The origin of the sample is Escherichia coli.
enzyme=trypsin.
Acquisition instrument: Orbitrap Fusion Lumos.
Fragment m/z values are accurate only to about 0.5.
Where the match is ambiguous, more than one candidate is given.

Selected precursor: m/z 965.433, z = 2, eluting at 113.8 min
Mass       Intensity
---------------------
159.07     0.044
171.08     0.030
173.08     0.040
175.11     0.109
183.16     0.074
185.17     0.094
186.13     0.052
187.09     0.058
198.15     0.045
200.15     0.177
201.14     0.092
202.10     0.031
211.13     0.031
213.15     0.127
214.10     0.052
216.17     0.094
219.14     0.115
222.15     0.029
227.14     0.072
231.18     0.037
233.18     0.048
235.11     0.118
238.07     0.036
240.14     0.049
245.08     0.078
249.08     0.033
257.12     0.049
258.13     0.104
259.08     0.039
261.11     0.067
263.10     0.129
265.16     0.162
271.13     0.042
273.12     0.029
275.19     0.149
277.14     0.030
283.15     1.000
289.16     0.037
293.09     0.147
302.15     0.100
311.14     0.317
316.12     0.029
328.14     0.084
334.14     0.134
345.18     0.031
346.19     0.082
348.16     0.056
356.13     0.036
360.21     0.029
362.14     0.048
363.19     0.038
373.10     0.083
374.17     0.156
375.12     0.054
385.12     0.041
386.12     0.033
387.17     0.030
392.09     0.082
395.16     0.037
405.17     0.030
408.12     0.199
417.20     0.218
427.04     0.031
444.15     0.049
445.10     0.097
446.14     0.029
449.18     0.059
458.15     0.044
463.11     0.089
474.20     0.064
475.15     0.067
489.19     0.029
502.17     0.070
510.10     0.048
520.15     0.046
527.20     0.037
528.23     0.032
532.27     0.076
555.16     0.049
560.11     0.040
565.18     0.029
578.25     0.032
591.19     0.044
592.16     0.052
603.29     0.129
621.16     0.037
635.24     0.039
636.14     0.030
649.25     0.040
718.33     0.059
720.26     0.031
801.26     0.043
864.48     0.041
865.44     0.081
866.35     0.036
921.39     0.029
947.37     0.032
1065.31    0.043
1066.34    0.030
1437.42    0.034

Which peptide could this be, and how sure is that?
1) YFYEDFAEFDADAAKK	firm

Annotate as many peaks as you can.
[(283.15, "a2"), (311.14, "b2"), (417.20, "y4"), (275.19, "y2"), (293.09, "b2-18"), (603.29, "y6 or b4"), (258.13, "y2-17"), (328.14, "y3-18"), (346.19, "y3"), (865.44, "y8"), (532.27, "y5"), (474.20, "b3"), (866.35, "y8 M+1")]

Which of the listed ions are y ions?
y2, y3, y4, y5 and y8.